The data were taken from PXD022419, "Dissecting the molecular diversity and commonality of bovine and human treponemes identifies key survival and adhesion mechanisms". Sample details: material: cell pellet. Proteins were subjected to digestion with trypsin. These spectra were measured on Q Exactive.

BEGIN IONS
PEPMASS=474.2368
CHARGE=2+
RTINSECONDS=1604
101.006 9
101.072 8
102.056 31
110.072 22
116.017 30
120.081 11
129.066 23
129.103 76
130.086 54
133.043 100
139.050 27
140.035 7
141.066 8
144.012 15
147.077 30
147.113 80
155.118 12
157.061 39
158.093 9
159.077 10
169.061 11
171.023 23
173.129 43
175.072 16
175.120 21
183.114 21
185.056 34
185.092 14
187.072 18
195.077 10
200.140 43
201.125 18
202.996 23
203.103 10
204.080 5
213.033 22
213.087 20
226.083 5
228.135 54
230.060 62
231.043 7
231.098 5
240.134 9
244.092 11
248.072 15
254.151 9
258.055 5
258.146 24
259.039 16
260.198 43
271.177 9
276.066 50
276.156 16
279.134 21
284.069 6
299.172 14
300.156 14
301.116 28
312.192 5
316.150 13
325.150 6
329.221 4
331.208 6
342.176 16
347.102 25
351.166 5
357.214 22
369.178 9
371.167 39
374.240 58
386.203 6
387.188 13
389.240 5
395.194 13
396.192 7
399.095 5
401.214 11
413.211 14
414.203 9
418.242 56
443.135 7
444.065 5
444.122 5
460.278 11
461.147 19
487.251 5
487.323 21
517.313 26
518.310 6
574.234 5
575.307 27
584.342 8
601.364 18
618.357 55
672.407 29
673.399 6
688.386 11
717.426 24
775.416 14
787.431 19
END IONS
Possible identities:
1) C[+57.0215]DANINLK | 99%
Formula: C38H66N12O14S; Monoisotopic mass: 946.4542 Da; Precursor error: +5.1 ppm; Matched intensity: 35%; Observed mass: 946.459 Da; Order taken from the database: none
Annotated peaks:
147.113 → y(1)
260.198 → y(2)
374.240 → y(3)
487.323 → y(4)
601.364 → y(5)
672.407 → y(6)
787.431 → y(7)
276.066 → b(2)
347.102 → b(3)
461.147 → b(4)
574.234 → b(5)
129.103 → y(1)-H2O
130.086 → y(1)-NH3
357.214 → y(3)-NH3
584.342 → y(5)-NH3
258.055 → b(2)-H2O
443.135 → b(4)-H2O
444.122 → b(4)-NH3
133.043 → a(1)
248.072 → a(2)
299.172 → int. ANI
301.116 → int. DAN
342.176 → int. NIN